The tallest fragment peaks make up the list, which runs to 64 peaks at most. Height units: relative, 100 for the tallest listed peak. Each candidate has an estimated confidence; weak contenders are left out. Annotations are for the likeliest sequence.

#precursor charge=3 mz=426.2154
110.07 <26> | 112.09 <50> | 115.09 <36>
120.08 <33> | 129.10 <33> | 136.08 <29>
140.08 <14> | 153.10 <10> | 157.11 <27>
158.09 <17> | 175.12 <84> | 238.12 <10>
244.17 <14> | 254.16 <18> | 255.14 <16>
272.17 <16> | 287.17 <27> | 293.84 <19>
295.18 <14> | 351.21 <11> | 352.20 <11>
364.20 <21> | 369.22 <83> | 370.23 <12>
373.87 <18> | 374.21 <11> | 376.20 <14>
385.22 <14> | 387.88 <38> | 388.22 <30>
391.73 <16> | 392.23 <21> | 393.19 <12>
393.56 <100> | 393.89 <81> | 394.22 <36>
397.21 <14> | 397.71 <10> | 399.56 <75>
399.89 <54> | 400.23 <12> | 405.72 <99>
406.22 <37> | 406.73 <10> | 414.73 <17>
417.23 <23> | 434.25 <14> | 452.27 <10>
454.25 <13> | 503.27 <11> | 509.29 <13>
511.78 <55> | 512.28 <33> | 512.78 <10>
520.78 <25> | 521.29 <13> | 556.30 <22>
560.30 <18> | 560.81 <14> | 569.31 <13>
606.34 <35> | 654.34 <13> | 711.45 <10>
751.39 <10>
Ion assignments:
m/z 175.12: y1 +R
m/z 512.28: y8²⁺
m/z 560.81: y9²⁺ +P
m/z 254.16: b2 +RP
m/z 369.22: b3 +D
m/z 157.11: y1-H2O
m/z 244.17: y2-H2O
m/z 351.21: b3-H2O
m/z 129.10: a1
m/z 370.23: b3+i
Top candidate: RPDRQQM[Oxidation]SSR (90%)
Elemental formula: C48H85N21O18S | Monoisotopic mass: 1275.6102 Da | Mass error: +11.1 ppm | Intensity explained: 19% | Bonds covered: 4 of 9 | Measured neutral mass: 1275.624 Da

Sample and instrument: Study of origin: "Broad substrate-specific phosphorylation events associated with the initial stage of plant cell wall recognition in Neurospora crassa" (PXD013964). The biological source of the sample is Neurospora crassa. Conditions of this sample: strain: FGSC 2489; genotype: wild type; medium: Vogel's salts, pre-grown on 2% sucrose; treatment: no carbon; time: 1 hour; extract: IMAC phosphopeptide enrichment. What were the spectra measured on? Q Exactive. Expect fragment mass errors of up to 0.5 m/z.